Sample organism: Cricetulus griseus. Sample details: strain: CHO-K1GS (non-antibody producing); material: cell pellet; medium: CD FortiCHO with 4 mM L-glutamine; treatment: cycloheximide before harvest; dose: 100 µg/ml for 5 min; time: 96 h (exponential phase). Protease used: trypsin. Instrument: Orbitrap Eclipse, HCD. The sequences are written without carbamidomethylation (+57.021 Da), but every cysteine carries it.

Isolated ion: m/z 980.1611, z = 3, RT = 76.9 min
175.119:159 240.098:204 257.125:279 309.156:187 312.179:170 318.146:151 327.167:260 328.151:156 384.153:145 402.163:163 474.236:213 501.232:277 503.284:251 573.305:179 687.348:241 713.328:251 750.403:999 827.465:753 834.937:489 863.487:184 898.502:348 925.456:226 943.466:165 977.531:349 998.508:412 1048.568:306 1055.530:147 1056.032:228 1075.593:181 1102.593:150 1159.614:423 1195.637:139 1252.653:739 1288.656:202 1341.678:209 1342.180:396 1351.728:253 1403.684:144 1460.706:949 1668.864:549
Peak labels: 175.119 y(1) +R, 312.179 y(2) +H, 750.403 y(6), 863.487 y(7) +L, 977.531 y(8) +N, 1048.568 y(9) +A, 1195.637 y(10) +F, 1252.653 y(11) +G, 1351.728 y(12) +V, 1668.864 y(15) +PGY, 834.937 y(15)++, 998.508 y(18)++ +PET, 1055.530 y(19)++ +N, 1341.678 y(24)++, 257.125 b(2) +QQ, 943.466 b(8), 240.098 b(2)-NH3, 713.328 b(6)-NH3, 925.456 b(8)-H2O, 309.156 int QPT-H2O, 318.146 int PGY, 327.167 int QPT, 328.151 int PET, 474.236 int PTQF, 573.305 int PTQFV, 687.348 int PTQFVN, 1056.032 y(19)++ isotope, 1342.180 y(24)++ isotope
Ranked matches:
  QQPTQFVNPETPGYVGFANLPNQVHR, probability 99%
Modifications: none | Theoretical neutral mass: 2937.4522 Da | Precursor error: +3.2 ppm | Explained intensity: 67% | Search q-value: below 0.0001 | Source protein: Septin (Septin2, A0A8C2LWT2) | Position in protein: 4-29 | Organism: Cricetulus griseus | Observed mass: 2937.461 Da
Another precursor seems to contribute: DATNVGDEGGFAPNILENK, charge 2, m/z 980.97; its peaks: 402.163 b(4), 501.232 b(5), 503.284 y(4), 827.465 y(7), 898.502 y(8), 1102.593 y(10), 1159.614 y(11), 1288.656 y(12), 1403.684 y(13), 1460.706 y(14)